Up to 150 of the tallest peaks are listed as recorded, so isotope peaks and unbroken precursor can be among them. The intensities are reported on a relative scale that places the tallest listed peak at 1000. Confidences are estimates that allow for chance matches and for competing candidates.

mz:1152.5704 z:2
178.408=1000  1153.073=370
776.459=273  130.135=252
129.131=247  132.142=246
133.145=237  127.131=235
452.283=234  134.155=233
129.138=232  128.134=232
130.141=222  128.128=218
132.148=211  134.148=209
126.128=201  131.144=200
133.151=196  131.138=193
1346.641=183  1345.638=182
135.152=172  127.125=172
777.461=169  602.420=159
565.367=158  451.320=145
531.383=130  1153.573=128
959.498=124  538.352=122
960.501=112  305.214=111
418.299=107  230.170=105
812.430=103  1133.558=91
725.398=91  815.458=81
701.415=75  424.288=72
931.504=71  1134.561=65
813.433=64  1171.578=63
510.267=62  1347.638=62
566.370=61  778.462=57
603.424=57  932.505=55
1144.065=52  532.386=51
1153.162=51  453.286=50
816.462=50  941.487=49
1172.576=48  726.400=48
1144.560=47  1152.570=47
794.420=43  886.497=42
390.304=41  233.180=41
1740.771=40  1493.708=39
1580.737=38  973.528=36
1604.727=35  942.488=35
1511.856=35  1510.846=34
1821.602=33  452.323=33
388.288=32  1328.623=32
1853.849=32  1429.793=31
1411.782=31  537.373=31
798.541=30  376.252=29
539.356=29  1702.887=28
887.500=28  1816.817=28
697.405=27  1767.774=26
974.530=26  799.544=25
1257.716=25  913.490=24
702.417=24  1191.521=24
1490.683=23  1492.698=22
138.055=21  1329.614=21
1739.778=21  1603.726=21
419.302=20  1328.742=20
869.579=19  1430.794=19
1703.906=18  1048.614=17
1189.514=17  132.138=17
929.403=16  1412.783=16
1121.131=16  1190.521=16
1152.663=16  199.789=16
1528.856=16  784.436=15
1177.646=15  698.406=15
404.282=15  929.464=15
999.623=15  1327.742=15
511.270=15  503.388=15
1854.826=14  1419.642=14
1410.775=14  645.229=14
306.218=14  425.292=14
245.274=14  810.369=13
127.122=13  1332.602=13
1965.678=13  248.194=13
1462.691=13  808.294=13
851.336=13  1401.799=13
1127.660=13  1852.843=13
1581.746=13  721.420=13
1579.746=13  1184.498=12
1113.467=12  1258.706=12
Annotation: y1 (451.32); y2 (538.35); y3 (701.42); y4 (815.46); y5 (886.50); y6 (973.53); y7 (1133.56); y9 (1345.64); y10 (1492.70); y11 (1579.75); y12 (1739.78); y13 (1852.84); b1 (452.28); b2 (565.37); b3 (725.40); b4 (812.43); b5 (959.50); b7 (1171.58); b11 (1603.73); y9-NH3 (1328.62); b4-H2O (794.42); b5-H2O (941.49); a1 (424.29); a2 (537.37); a3 (697.41); a4 (784.44); a5 (931.50); precursor-NH3^2 (1144.07); precursor^2 (1152.57); int. PDC[Carbamidomethyl]SAN (645.23); intact tag (305.21); tag reporter (126.13); tag reporter (127.12); tag reporter (127.13); tag reporter (127.13); tag reporter (128.13); tag reporter (128.13); tag reporter (129.13); tag reporter (129.14); tag reporter (130.14); tag reporter (130.14); tag reporter (131.14); tag reporter (131.14); tag reporter (132.14); tag reporter (132.14); tag reporter (132.15); tag reporter (133.15); tag reporter (133.15); tag reporter (134.15); tag reporter (134.16); tag reporter (135.15); intact tag M+1 (306.22); a1 M+1 (425.29); y1 M+1 (452.32); b1 M+1 (453.29); y2 M+1 (539.36); b2 M+1 (566.37); a3 M+1 (698.41); y3 M+1 (702.42); b3 M+1 (726.40); b4 M+1 (813.43); y4 M+1 (816.46); y5 M+1 (887.50); a5 M+1 (932.51); b5-H2O M+1 (942.49); b5 M+1 (960.50); y6 M+1 (974.53); y7 M+1 (1134.56); precursor-NH3^2 M+1 (1144.56); b7 M+1 (1172.58); y9 M+1 (1346.64); y9 M+2 (1347.64); y10 M+1 (1493.71); b11 M+1 (1604.73); y12 M+1 (1740.77)
Peptide: [TMTpro]-FIC[Carbamidomethyl]SFPDC[Carbamidomethyl]SANYSK[TMTpro], high, 99%
Chemical formula: C90[13C]14H156N20[15N]4O30S2
Error: +2.2 ppm
Explained intensity: 65%
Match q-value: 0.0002
Protein match: Transcription factor IIIA (GTF3A, Q92664)
Observed mass: 2303.126 Da

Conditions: The sample material stems from Homo sapiens. Conditions of this sample: strain: HCT116; material: cell lysate; extract: soluble fraction after 48-58 °C heat gradient; multiplexed treatments: water control, O-acetyl-ADP-ribose, ADP-ribose, nicotinamide, NAD, AMP (1 mM each). The proteins had been digested by trypsin. Acquisition: HCD on Orbitrap Fusion Lumos.